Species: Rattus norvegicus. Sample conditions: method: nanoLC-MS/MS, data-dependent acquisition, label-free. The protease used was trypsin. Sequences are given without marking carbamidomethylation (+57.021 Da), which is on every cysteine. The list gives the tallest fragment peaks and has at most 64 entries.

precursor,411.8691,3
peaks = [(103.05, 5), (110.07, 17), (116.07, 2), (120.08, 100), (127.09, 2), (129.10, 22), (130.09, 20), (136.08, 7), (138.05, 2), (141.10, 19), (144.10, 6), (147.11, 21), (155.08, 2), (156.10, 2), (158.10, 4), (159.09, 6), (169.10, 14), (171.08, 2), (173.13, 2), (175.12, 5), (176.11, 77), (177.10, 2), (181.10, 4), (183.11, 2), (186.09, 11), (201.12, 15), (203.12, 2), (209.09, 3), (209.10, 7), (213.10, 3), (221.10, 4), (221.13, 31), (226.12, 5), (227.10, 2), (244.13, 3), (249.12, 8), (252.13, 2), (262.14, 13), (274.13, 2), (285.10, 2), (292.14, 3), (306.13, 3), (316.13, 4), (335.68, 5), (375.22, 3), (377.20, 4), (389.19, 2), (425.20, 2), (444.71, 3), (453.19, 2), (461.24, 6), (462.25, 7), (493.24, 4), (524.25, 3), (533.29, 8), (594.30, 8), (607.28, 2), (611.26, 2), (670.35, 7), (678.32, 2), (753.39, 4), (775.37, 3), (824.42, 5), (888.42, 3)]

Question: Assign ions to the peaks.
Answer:
mz,ion
110.07,imm(H)
120.08,imm(F)
129.10,y1-H2O
130.09,y1-NH3
141.10,int(PA-CO)
147.11,y1
169.10,int(PA)
173.13,int(SL-CO)
183.11,int(SL-H2O)
201.12,int(SL)
209.10,int(HA)
221.13,a2
244.13,y2-H2O
249.12,b2
262.14,y2
285.10,int(M[+15.9949]H)
316.13,int(PAM[+15.9949])
335.68,y6++
375.22,y3
444.71,y8++
453.19,int(PAM[+15.9949]H)
461.24,y9-CH4SO++
462.25,y4
493.24,y9++
533.29,y5
611.26,int(PAM[+15.9949]HAS)
670.35,y6
753.39,y7-CH4SO
824.42,y8-CH4SO
888.42,y8

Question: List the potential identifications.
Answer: {"FTPAM[+15.9949]HASLDK": 0.99}

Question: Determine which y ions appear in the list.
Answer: y1, y2, y3, y4, y5, y6, y8 and y9.

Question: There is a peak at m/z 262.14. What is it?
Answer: The identity of the m/z 262.14 peak is y2: the last 2 residues (DK), charge 1+.